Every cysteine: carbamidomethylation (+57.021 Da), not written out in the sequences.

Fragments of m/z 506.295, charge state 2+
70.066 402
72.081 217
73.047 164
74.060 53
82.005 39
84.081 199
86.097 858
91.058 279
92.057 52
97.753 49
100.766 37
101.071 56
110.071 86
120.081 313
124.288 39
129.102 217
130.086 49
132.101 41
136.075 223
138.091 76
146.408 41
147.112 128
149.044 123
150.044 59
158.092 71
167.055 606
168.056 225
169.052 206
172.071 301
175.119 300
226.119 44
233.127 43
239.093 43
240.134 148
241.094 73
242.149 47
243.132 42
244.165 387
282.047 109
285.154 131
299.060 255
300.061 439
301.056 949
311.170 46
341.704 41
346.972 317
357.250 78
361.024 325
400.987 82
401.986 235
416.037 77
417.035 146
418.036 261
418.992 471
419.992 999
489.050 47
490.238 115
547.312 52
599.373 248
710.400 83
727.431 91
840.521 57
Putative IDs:
* GNLQLELPK (confidence 0.99)
Mods: none; Chemical formula: C45H78N12O14; Theoretical neutral mass: 1010.5760 Da; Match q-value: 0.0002; Observed mass: 1010.575 Da
Ion assignments:
70.066 402 immonium P
72.081 217 ?
73.047 164 ?
74.060 53 ?
82.005 39 ?
84.081 199 immonium K-NH3
86.097 858 immonium L/I
91.058 279 ?
92.057 52 ?
97.753 49 ?
100.766 37 ?
101.071 56 immonium Q
110.071 86 ?
120.081 313 ?
124.288 39 ?
129.102 217 y1-H2O+
130.086 49 y1-NH3+
132.101 41 ?
136.075 223 ?
138.091 76 ?
146.408 41 ?
147.112 128 y1+
149.044 123 ?
150.044 59 ?
158.092 71 ?
167.055 606 ?
168.056 225 ?
169.052 206 ?
172.071 301 b2+
175.119 300 ?
226.119 44 ?
233.127 43 ?
239.093 43 ?
240.134 148 ?
241.094 73 ?
242.149 47 ?
243.132 42 ?
244.165 387 y2+
282.047 109 ?
285.154 131 b3+
299.060 255 ?
300.061 439 ?
301.056 949 ?
311.170 46 ?
341.704 41 ?
346.972 317 ?
357.250 78 y3+
361.024 325 ?
400.987 82 ?
401.986 235 ?
416.037 77 ?
417.035 146 ?
418.036 261 ?
418.992 471 ?
419.992 999 ?
489.050 47 ?
490.238 115 ?
547.312 52 ?
599.373 248 y5+
710.400 83 y6-NH3+
727.431 91 y6+
840.521 57 y7+

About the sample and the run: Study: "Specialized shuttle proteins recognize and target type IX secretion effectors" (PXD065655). Origin (species): Flavobacterium johnsoniae. Experimental condition: strain: CJ1827 (streptomycin-resistant derivative of ATCC 17061); material: cell lysate; medium: Casitone Yeast Extract (CYE); extract: anti-GFP co-immunoprecipitation after DSSO cross-linking. The digest was prepared with trypsin. The mass spectrometer used for acquisition was Q Exactive Plus. Fragment m/z values are singly charged equivalents where a charge could be assigned, and as recorded otherwise.